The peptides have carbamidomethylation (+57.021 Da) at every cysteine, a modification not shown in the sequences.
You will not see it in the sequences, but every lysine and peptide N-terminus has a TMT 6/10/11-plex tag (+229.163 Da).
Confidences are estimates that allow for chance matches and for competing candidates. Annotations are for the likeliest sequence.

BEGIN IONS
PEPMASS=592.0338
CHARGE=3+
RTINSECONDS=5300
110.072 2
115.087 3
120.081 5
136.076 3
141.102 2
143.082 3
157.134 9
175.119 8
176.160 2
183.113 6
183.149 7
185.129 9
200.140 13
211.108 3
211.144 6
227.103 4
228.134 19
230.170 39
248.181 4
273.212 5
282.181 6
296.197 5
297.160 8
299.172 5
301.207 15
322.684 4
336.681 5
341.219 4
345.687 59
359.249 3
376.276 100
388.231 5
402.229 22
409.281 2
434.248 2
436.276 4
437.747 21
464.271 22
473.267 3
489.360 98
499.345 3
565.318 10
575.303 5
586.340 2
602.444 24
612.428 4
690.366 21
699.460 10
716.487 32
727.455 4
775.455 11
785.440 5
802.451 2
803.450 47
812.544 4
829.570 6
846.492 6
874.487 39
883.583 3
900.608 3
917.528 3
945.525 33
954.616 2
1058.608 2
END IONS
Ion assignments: internal AA-CO at 115.087, immonium Y at 136.076, internal AA at 143.082, internal LA-CO at 157.134, internal PL-CO at 183.149, internal LA at 185.129, internal LN-CO at 200.140, internal PL at 211.144, internal EP at 227.103, internal LN at 228.134, whole tag at 230.170, a1 at 273.212, internal PLA at 282.181, internal ALN at 299.172, b1 at 301.207, internal LNL at 341.219, y1-NH3 at 359.249, y1 at 376.276, a2 at 436.276, b2 at 464.271, y2 at 489.360, a3 at 565.318, b3-H2O at 575.303, y3 at 602.444, b4 at 690.366, y4-NH3 at 699.460, y4 at 716.487, a5 at 775.455, b5-H2O at 785.440, b5 at 803.450, y5-NH3 at 812.544, y5 at 829.570, a6 at 846.492, b6 at 874.487, y6-NH3 at 883.583, y6 at 900.608, a7 at 917.528, b7 at 945.525, y7-NH3 at 954.616, b8 at 1058.608
Leading candidate: AYEPLAALNLLK
Reliability: confident, 99%
Mods: only the fixed ones
Calculated mass: 1773.0806 Da
Mass error: -0.6 ppm
Intensity explained: 78%
Bonds covered: 10 of 11
Neutral mass: 1773.080 Da
Stretches of unproven order: E3-P4

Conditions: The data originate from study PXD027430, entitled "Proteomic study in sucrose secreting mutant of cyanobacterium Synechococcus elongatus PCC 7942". The sample analysed here came from Synechococcus elongatus PCC 7942 = FACHB-805. Recorded for this sample: strain: PCC 7942. Enzymatic digestion was performed using trypsin. What were the spectra measured on? Q Exactive HF.